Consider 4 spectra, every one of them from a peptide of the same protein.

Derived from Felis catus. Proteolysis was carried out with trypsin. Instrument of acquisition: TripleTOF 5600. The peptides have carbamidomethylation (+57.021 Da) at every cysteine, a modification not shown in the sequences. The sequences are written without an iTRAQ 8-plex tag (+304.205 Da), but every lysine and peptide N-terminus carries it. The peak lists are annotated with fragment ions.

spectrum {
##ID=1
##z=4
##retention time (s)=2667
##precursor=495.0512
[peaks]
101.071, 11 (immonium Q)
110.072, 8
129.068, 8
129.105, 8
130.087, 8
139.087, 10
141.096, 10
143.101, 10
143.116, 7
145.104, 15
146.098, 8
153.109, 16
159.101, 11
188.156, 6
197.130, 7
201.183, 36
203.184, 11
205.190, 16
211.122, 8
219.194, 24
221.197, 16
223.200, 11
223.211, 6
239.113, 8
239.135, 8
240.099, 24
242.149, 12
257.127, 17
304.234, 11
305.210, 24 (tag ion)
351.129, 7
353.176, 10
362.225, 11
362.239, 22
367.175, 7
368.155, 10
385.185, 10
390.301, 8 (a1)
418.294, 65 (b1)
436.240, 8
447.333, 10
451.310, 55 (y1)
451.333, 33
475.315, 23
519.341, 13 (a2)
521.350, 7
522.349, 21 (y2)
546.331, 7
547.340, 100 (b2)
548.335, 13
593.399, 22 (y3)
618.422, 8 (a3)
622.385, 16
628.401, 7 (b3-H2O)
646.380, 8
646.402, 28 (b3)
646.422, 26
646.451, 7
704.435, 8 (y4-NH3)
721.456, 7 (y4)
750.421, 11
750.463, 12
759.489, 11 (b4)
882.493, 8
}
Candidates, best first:
- LEVLQQQLQAAK | confident

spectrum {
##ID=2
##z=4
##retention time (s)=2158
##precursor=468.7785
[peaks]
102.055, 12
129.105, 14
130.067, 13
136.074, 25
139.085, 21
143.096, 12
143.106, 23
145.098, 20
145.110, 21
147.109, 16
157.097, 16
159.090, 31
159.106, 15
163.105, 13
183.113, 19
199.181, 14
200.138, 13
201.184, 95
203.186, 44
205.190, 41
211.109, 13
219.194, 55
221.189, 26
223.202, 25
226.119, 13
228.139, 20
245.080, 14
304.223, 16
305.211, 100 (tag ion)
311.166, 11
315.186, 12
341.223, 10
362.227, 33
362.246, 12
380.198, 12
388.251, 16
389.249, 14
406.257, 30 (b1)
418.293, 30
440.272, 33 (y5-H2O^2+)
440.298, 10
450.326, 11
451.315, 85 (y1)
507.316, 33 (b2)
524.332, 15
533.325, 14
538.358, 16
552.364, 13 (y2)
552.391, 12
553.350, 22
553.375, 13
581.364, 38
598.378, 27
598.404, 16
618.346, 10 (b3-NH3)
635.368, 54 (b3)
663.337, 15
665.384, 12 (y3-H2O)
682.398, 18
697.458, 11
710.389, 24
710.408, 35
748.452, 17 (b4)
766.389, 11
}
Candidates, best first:
- TTQIINITMTK | confident

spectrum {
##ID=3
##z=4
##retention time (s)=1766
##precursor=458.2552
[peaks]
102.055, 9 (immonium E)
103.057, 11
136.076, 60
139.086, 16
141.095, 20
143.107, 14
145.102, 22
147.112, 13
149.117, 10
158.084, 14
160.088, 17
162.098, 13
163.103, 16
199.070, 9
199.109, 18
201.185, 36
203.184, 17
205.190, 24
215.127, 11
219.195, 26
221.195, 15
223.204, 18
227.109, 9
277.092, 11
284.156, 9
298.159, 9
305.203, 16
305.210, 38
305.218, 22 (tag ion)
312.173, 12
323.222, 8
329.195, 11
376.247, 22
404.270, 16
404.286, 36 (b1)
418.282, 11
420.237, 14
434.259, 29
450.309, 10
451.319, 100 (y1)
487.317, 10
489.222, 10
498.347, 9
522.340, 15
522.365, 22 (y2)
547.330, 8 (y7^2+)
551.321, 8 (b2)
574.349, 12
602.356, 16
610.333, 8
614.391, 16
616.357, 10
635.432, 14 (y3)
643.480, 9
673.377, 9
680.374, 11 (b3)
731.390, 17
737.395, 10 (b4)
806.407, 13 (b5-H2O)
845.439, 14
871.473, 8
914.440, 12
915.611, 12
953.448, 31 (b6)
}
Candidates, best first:
- VM(+15.99)EGSELELAK | confident

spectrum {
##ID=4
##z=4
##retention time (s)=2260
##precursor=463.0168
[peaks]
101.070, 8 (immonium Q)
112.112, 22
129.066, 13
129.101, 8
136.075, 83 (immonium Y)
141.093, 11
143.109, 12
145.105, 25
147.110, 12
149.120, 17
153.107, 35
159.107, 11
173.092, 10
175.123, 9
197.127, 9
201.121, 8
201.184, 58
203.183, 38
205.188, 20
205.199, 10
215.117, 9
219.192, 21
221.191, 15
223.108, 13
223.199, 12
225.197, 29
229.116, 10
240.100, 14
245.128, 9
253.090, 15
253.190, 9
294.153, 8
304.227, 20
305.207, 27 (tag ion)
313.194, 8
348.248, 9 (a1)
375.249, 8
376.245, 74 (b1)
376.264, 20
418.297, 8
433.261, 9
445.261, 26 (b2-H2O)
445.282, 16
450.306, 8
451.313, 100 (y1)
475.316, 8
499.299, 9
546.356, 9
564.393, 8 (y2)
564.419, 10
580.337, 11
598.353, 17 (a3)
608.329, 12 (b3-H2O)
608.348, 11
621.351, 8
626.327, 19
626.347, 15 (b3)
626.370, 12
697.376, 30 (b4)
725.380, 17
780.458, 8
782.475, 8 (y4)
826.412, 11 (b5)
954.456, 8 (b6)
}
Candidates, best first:
- ASYAEQLSMLK | fairly confident

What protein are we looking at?
Nuclear mitotic apparatus protein 1 N-terminal hook domain-containing protein (NUMA1, A0ABI8A9V2).